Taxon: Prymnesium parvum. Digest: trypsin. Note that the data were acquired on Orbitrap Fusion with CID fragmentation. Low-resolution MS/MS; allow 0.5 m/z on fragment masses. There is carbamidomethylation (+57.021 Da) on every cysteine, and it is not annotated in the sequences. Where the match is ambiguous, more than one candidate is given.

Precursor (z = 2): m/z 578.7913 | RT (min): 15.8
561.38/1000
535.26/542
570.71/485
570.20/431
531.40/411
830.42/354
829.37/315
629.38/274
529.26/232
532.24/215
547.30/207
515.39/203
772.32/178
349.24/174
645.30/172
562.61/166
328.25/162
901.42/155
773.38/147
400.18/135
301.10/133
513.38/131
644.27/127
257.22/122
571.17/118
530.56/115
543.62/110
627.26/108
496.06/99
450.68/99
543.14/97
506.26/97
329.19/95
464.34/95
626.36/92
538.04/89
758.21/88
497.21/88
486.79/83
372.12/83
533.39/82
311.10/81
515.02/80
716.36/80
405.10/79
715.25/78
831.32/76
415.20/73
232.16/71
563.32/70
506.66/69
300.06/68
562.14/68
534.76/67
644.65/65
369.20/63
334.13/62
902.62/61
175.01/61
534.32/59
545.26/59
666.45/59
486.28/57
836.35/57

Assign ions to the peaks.
prec-NH3++: 570.71
prec-H2O++: 570.20
y5: 531.40
y9: 829.37
y8: 772.32
b4: 328.25
y4-NH3: 400.18
b7 or y5-H2O: 513.38
y6: 644.27
b3: 257.22
y12++: 543.62
b8: 626.36
b4-NH3: 311.10
y11++: 515.02
y9++: 415.20
y2: 232.16
y1: 175.01
b10-H2O: 836.35

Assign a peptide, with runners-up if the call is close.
{"AGQAGGAINNAGR": "99%"}

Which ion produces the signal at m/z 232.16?
The m/z 232.16 peak is y2, meaning the last 2 residues (GR), charge 1+.

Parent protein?
Right handed beta helix domain-containing protein (AB1Y20_013960, A0AB34IHZ4), residues 206 to 218.

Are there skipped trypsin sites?
None present.

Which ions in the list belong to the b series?
b3, b4 and b8.